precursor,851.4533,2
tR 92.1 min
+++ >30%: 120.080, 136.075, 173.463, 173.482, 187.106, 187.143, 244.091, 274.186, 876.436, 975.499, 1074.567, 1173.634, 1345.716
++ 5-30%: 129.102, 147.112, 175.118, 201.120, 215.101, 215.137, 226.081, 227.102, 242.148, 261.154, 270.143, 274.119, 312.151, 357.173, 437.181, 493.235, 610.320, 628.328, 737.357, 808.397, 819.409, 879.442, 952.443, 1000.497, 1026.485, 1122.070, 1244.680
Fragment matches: 175.118 y1; 187.106 int DV-CO; 187.143 int LT-CO; 215.101 int DV; 215.137 int LT; 226.081 b2-H2O; 244.091 b2; 274.186 y2; 357.173 b3; 610.320 b6-H2O; 628.328 b6; 819.409 y7; 876.436 y8; 975.499 y9; 1074.567 y10; 1173.634 y11; 1244.680 y12; 1345.716 y13
Leading candidate: ENLTAVVVGTITDDVR
Assignment confidence: 99%
Mods: none
Calculated mass: 1700.8945 Da
Mass error: -1.4 ppm
Matched intensity: 53%
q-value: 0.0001
Order not shown by the fragments: E1-N2, T10-D14

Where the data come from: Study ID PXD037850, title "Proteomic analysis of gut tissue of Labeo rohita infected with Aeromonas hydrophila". The sample originates from Labeo rohita. Proteins were subjected to digestion with trypsin. Instrument used: Orbitrap Fusion. Fragmentation used: HCD.